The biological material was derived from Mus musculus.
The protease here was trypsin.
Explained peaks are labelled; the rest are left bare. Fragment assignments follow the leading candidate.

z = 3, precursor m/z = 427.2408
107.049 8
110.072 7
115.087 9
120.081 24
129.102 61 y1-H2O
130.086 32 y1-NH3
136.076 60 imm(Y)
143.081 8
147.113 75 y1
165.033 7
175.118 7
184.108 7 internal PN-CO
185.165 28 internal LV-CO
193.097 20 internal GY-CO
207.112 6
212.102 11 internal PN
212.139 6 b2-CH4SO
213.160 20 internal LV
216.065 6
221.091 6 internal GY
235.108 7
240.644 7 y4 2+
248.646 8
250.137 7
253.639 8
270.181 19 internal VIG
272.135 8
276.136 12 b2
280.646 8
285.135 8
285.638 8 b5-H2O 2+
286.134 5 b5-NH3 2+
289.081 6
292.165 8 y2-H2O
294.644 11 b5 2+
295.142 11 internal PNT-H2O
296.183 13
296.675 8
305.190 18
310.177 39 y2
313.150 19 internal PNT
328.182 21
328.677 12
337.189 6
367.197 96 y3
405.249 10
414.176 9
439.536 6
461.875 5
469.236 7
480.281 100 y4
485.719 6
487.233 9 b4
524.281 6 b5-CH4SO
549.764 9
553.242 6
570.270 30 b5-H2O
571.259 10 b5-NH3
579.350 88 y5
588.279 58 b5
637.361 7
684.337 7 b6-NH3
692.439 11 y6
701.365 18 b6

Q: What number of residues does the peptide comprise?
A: Residue count: 11.

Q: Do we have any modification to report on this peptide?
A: Yep: oxidation on M1.

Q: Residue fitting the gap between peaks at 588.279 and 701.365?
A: The residue matching the gap of 113.086 is leucine or isoleucine (L/I), residue mass 113.084.

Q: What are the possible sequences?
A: M(ox)KPNTLVIGYK
Est. probability: 99%
Not ruled out: none in contention

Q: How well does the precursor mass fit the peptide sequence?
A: The calculated m/z equals 427.2408; accordingly, the error equals 0.0 ppm.

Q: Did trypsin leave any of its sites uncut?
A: Missed sites: 0.

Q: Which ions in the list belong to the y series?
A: y1, y2, y3, y4, y5 and y6.